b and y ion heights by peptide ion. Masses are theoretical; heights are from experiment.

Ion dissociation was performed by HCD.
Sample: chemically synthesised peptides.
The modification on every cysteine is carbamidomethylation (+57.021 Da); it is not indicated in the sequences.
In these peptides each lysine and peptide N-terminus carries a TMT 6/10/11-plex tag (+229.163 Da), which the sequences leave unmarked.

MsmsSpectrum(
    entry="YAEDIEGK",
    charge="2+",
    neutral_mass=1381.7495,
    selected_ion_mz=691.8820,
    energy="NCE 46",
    peak_list=[(376.276, 15.0, "y1"), (393.234, 60.0, "b1"), (433.297, 41.0, "y2"), (464.271, 27.0, "b2"), (562.340, 20.0, "y3"), (593.313, 18.0, "b3"), (675.424, 15.0, "y4"), (708.340, 100.0, "b4"), (790.451, 6.0, "y5"), (821.424, 7.0, "b5"), (919.493, 3.0, "y6"), (950.467, 5.0, "b6"), (990.531, 4.0, "y7")]
)

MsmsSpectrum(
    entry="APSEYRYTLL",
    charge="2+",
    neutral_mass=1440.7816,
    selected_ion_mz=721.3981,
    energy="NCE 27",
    peak_list=[(245.186, 7.0, "y2"), (301.207, 100.0, "b1"), (346.234, 1.0, "y3"), (467.253, 18.0, "b6++"), (485.292, 2.0, "b3"), (509.297, 1.0, "y4"), (548.785, 5.0, "b7++"), (571.298, 4.0, "y9++"), (599.309, 10.0, "b8++"), (614.335, 44.0, "b4"), (655.851, 37.0, "b9++"), (777.398, 3.0, "b5"), (828.461, 28.0, "y6"), (1141.589, 40.0, "y9")]
)

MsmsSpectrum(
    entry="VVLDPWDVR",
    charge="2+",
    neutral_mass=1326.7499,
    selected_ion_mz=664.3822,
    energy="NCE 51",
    peak_list=[(175.119, 65.0, "y1"), (274.187, 100.0, "y2"), (329.239, 46.0, "b1"), (389.214, 2.0, "y3"), (428.307, 26.0, "b2"), (541.391, 7.0, "b3"), (575.294, 1.0, "y4"), (656.418, 18.0, "b4"), (672.346, 14.0, "y5")]
)

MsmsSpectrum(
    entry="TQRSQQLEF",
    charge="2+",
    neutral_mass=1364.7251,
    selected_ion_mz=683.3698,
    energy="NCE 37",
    peak_list=[(166.086, 17.0, "y1"), (295.129, 3.0, "y2"), (331.218, 11.0, "b1"), (351.708, 11.0, "b4++"), (415.738, 18.0, "b5++"), (459.276, 13.0, "b2"), (479.767, 81.0, "b6++"), (518.265, 2.0, "y8++"), (536.309, 43.0, "b7++"), (600.830, 100.0, "b8++"), (615.378, 5.0, "b3"), (702.410, 12.0, "b4"), (830.468, 19.0, "b5"), (907.463, 5.0, "y7"), (958.527, 22.0, "b6"), (1035.522, 10.0, "y8"), (1071.611, 6.0, "b7"), (1200.653, 3.0, "b8")]
)

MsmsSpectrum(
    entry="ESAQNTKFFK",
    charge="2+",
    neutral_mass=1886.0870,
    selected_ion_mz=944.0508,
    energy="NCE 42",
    peak_list=[(359.213, 95.0, "b1"), (376.276, 100.0, "y1"), (446.245, 73.0, "b2"), (517.282, 56.0, "b3"), (523.344, 40.0, "y2"), (645.341, 54.0, "b4"), (670.413, 51.0, "y3"), (759.383, 45.0, "b5"), (860.431, 31.0, "b6"), (1027.670, 26.0, "y4"), (1128.718, 14.0, "y5"), (1217.689, 13.0, "b7")]
)

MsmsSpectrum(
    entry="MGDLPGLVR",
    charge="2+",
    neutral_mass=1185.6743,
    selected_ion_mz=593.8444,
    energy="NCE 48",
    peak_list=[(175.119, 52.0, "y1"), (271.176, 3.0, "y5++"), (274.187, 5.0, "y2"), (361.211, 9.0, "b1"), (387.271, 2.0, "y3"), (418.232, 6.0, "b2"), (444.293, 4.0, "y4"), (533.259, 100.0, "b3"), (541.346, 17.0, "y5"), (646.343, 31.0, "b4"), (654.430, 42.0, "y6"), (743.396, 6.0, "b5"), (769.457, 1.0, "y7"), (800.417, 23.0, "b6"), (826.478, 3.0, "y8"), (913.501, 2.0, "b7")]
)

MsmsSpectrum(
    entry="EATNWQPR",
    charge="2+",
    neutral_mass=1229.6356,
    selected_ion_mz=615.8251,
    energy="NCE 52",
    peak_list=[(175.119, 69.0, "y1"), (272.172, 67.0, "y2"), (359.213, 100.0, "b1"), (400.230, 9.0, "y3"), (430.250, 70.0, "b2"), (531.298, 54.0, "b3"), (586.310, 5.0, "y4"), (645.341, 60.0, "b4"), (700.353, 3.0, "y5"), (801.400, 2.0, "y6"), (831.420, 2.0, "b5"), (872.437, 3.0, "y7")]
)

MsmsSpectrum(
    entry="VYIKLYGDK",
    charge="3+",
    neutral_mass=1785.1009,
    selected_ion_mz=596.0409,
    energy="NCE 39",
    peak_list=[(329.239, 47.0, "b1"), (376.276, 100.0, "y1"), (481.826, 30.0, "b4++"), (491.303, 8.0, "y2"), (492.302, 24.0, "b2"), (538.368, 20.0, "b5++"), (548.324, 32.0, "y3"), (591.368, 20.0, "y6++"), (605.386, 15.0, "b3"), (619.899, 13.0, "b6++"), (647.910, 13.0, "y7++"), (648.410, 10.0, "b7++"), (705.924, 28.0, "b8++"), (711.387, 23.0, "y4"), (729.442, 35.0, "y8++"), (824.472, 15.0, "y5"), (962.644, 1.0, "b4"), (1181.729, 2.0, "y6")]
)

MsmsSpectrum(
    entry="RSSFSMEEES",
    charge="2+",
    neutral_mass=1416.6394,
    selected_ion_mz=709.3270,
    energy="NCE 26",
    peak_list=[(106.050, 2.0, "y1"), (235.092, 3.0, "y2"), (364.135, 2.0, "y3"), (386.271, 2.0, "b1"), (397.722, 2.0, "b5++"), (463.242, 4.0, "b6++"), (493.178, 1.0, "y4"), (527.763, 27.0, "b7++"), (592.284, 47.0, "b8++"), (624.218, 1.0, "y5"), (656.806, 100.0, "b9++"), (707.404, 2.0, "b4"), (794.436, 2.0, "b5"), (925.476, 4.0, "b6"), (1054.519, 7.0, "b7"), (1183.562, 9.0, "b8")]
)

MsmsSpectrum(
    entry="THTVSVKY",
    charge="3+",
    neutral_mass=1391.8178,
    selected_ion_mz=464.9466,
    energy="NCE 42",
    peak_list=[(182.081, 8.0, "y1"), (234.642, 59.0, "b2++"), (285.166, 39.0, "b3++"), (331.218, 51.0, "b1"), (378.216, 4.0, "b5++"), (468.277, 100.0, "b2"), (539.339, 80.0, "y2"), (569.324, 23.0, "b3"), (638.407, 19.0, "y3"), (668.393, 6.0, "b4"), (725.440, 72.0, "y4"), (755.425, 4.0, "b5"), (824.508, 10.0, "y5")]
)

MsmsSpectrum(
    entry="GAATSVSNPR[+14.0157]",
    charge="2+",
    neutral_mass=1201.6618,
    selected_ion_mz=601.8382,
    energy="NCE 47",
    peak_list=[(189.135, 100.0, "y1"), (286.187, 36.0, "y2"), (287.192, 53.0, "b1"), (358.229, 49.0, "b2"), (429.266, 34.0, "b3"), (487.262, 15.0, "y4"), (530.314, 50.0, "b4"), (586.331, 13.0, "y5"), (617.346, 88.0, "b5"), (716.414, 19.0, "b6"), (803.446, 14.0, "b7"), (917.489, 20.0, "b8")]
)

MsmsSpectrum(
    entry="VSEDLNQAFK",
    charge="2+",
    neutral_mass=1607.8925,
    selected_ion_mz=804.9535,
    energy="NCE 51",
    peak_list=[(329.239, 65.0, "b1"), (376.276, 26.0, "y1"), (416.271, 30.0, "b2"), (523.344, 10.0, "y2"), (545.313, 21.0, "b3"), (594.381, 5.0, "y3"), (660.340, 100.0, "b4"), (773.424, 8.0, "b5"), (887.467, 7.0, "b6")]
)

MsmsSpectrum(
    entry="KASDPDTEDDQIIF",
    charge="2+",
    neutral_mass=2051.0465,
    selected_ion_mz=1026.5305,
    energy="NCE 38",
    peak_list=[(166.086, 2.3, "y1"), (279.170, 4.7, "y2"), (587.329, 11.6, "b7++"), (587.428, 16.3, "b1"), (651.851, 20.9, "b8++"), (658.465, 7.0, "b2"), (709.364, 34.9, "b9++"), (745.497, 4.7, "b3"), (766.878, 100.0, "b10++"), (830.907, 46.5, "b11++"), (860.524, 67.5, "b4"), (1072.604, 7.0, "b6"), (1532.748, 4.7, "b10")]
)